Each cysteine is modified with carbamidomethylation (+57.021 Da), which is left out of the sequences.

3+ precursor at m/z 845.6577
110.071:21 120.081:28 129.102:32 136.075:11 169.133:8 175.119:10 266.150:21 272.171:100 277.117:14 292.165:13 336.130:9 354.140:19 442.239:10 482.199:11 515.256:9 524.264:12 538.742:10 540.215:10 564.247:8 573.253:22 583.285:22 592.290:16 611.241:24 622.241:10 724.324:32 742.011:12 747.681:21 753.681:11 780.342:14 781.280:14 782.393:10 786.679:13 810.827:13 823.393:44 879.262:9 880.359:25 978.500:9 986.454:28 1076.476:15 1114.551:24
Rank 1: unknown

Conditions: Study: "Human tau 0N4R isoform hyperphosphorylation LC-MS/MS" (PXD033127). Organism: Homo sapiens. The digesting enzyme was trypsin. Recorded on Q Exactive.